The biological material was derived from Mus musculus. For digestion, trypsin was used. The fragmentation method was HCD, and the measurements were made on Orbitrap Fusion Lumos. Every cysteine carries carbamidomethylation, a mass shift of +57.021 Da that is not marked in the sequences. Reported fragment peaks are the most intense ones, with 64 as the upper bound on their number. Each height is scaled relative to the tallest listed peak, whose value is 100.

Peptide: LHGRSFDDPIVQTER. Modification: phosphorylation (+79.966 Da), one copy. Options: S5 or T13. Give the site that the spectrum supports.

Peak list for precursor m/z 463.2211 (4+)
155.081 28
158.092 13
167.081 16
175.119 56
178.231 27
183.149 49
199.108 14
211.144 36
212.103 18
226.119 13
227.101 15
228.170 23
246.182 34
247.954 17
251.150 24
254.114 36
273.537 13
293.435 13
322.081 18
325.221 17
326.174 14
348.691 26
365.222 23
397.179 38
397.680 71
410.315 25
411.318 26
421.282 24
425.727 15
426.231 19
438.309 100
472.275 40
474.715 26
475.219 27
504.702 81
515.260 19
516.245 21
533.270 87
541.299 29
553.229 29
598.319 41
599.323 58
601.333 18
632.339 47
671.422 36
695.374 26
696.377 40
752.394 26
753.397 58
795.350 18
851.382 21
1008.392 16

b8²⁺ at 504.702, y4 at 533.270 and y5 at 632.339 can be explained by S5 but not by T13. S5 carries the modification: LHGRS(ph)FDDPIVQTER.

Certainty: high, 99%
Annotation:
| m/z | ion |
|---|---|
| 158.092 | y1-NH3 |
| 175.119 | y1 |
| 251.150 | b2 |
| 326.174 | int. DPI |
| 504.702 | b8²⁺ |
| 515.260 | y4-H2O |
| 516.245 | b13³⁺ |
| 533.270 | y4 |
| 553.229 | b9²⁺ |
| 632.339 | y5 |
| 1008.392 | b8 |